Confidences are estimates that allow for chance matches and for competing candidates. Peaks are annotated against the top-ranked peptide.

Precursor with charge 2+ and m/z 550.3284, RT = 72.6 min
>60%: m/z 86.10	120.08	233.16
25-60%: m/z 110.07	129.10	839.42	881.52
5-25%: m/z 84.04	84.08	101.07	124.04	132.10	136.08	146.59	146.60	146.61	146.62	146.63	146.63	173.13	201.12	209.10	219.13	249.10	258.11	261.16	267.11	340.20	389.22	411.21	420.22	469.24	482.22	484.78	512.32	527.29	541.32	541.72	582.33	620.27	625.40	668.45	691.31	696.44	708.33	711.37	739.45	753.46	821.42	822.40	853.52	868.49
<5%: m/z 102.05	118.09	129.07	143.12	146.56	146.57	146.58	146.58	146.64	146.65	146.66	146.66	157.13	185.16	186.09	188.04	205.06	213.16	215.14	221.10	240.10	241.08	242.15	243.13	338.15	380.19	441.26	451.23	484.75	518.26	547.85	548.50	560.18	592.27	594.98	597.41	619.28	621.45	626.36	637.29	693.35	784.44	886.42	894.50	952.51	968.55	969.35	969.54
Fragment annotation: 132.10 -> y1, 219.13 -> y2, 512.32 -> b4, 625.40 -> b5, 696.44 -> b6, 753.46 -> b7, 881.52 -> b8, 441.26 -> b8++, 968.55 -> b9, 484.78 -> b9++, 201.12 -> y2-H2O, 597.41 -> a5, 668.45 -> a6, 853.52 -> a8, 541.32 -> precursor-H2O++, 242.15 -> int(LAG), 84.04 -> immonium E-H2O, 86.10 -> immonium L/I, 101.07 -> immonium Q, 102.05 -> immonium E
Top candidate: RLLELAGQSL (confidence 99%)
Molecular formula: C48H86N14O15
Intensity explained: 29%
Bonds covered: 6 of 9
Neutral mass: 1098.642 Da
Order not fixed by the main ion series: R1-E4
Likely interfering peptide: FIQEIEHAL, 2+, precursor 550.29. Ions: 261.16 -> b2, 340.20 -> y3, 389.22 -> b3, 469.24 -> y4, 518.26 -> b4, 582.33 -> y5, 711.37 -> y6, 839.42 -> y7, 952.51 -> y8

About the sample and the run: Sample origin: Homo sapiens. The sample: run type: fraction series; strain: SK-N-MC expressing HLA-A*02:01; material: cells; health: Ewing sarcoma; treatment: interferon gamma; dose: 100 IU/mL; time: 24 h; extract: HLA class I peptides (bb7.2 immunoprecipitation); fraction: 3. Prep note: protease digestion skipped. Spectra were acquired by HCD fragmentation; the instrument was Orbitrap Fusion.